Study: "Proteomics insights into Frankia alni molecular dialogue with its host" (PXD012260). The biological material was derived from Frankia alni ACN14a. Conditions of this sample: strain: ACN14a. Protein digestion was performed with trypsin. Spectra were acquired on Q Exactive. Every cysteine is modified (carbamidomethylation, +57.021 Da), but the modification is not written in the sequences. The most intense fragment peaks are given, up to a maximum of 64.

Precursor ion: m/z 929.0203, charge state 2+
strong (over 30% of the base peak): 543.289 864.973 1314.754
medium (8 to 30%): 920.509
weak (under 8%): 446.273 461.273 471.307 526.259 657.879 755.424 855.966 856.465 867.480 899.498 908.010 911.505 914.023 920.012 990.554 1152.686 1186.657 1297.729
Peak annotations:
  461.273 y_5
  990.554 y_10
  1314.754 y_13
  657.879 y_13++
  543.289 b_5
  867.480 b_8
  755.424 b_14++
  855.966 b_17++
  1297.729 y_13-NH3
  526.259 b_5-NH3
  920.012 p-H2O++
  920.509 p-NH3++
  856.465 b_17++ isotope
Suggested sequence: RLSADPARPYAVVLGGSK (confidence 0.90)
Precursor error: -0.4 ppm
Explained intensity: 81%
Cleavages seen: 5 of 17
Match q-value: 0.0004
From protein: Phosphoglycerate kinase (pgk, Q0RH06)
Position in protein: 190-207
Protein's organism: Frankia alni
Observed mass: 1856.026 Da
Residues the ladder does not order: R1-D5, P6-R8, P9-V13, G15-S17